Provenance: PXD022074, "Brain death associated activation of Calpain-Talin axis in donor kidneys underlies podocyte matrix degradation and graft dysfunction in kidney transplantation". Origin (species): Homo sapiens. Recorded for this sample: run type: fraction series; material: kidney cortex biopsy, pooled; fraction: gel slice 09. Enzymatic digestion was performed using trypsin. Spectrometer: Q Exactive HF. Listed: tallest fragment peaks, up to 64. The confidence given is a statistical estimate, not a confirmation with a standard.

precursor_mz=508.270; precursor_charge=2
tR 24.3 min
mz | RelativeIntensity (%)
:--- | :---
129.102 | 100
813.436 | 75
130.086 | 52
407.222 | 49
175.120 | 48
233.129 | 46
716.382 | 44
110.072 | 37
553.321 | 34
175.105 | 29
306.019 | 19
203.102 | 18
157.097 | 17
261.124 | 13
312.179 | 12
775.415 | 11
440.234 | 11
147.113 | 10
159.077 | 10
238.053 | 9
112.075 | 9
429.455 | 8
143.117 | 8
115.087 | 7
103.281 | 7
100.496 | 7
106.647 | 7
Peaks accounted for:
y(1) +R: 175.120
y(2) +H: 312.179
y(3) +Q: 440.234
y(4) +L: 553.321
y(5) +Y: 716.382
y(6) +P: 813.436
y(6) 2+: 407.222
b(2) +TT: 203.102
a(2): 175.105
int(PY-CO): 233.129
int(PY): 261.124
immonium H: 110.072
Peptide call: TTPYLQHR
Probability correct: 0.99
Not ruled out: none in contention
Theoretical neutral mass: 1014.5247 Da | Share of listed intensity explained: 60% | Backbone bonds with an ion: 6 of 7 | Precursor neutral mass: 1014.525 Da | Order not shown by the fragments: none